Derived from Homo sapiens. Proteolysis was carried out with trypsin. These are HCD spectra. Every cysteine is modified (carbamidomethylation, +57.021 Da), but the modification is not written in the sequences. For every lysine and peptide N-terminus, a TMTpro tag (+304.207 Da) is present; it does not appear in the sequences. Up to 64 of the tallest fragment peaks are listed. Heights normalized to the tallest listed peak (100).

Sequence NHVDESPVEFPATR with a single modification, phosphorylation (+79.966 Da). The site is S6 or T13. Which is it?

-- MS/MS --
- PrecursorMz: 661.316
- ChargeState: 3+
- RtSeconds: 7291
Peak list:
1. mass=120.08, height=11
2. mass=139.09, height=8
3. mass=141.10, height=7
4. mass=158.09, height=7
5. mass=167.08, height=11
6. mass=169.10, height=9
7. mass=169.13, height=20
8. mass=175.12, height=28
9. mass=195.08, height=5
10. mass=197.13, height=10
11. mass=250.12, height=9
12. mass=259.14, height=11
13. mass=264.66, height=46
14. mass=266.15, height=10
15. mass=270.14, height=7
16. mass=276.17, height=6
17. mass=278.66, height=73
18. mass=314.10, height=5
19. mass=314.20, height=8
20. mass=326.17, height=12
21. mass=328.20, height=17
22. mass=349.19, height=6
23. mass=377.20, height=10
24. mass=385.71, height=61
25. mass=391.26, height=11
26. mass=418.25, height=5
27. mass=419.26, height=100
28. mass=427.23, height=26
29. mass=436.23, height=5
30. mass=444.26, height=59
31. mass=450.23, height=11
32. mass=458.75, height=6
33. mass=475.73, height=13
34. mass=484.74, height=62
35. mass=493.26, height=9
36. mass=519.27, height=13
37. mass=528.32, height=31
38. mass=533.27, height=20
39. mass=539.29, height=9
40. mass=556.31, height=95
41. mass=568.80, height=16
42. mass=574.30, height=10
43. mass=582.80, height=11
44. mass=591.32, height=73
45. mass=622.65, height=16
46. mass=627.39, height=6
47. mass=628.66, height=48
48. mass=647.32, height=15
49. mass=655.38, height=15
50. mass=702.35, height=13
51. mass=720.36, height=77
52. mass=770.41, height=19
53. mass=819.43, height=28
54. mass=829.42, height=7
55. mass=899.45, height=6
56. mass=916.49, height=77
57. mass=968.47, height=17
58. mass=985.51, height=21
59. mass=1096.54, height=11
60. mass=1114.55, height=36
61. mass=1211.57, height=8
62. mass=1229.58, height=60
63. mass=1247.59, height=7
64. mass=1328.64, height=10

Compatible with y5 at 591.32, y6 at 720.36 and y8 at 916.49: S6. Not compatible: T13. Answer: S6 (NHVDES[+79.9663]PVEFPATR).

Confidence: very strong, 99%
Annotated peaks:
419.26,b1
556.31,b2
720.36,y6
916.49,y8
278.66,b2++
591.32,y5
484.74,b6-H3PO4++
385.71,b4++
1229.58,y11-H3PO4
444.26,y4
628.66,parent-H3PO4+++
1114.55,y10-H3PO4
528.32,a2
819.43,y7
175.12,y1
427.23,y4-NH3
985.51,y9-H3PO4
169.13,int(PV-CO)
533.27,b7-H3PO4++
770.41,b4
968.47,b6-H3PO4
328.20,b3++
655.38,b3
647.32,b9-H3PO4++
702.35,y6-H2O
326.17,int(PVE)
391.26,a1
450.23,b5++
259.14,y2-NH3
582.80,b8-H3PO4++
120.08,immonium F
574.30,y5-NH3
377.20,b4-NH3++
197.13,int(PV)
1328.64,y12-H3PO4
169.10,int(PA)
493.26,y9-H3PO4++
539.29,b2-NH3
158.09,y1-NH3
270.14,int(PAT)
141.10,int(PA-CO)
899.45,b5
276.17,y2
458.75,y8++
627.39,a3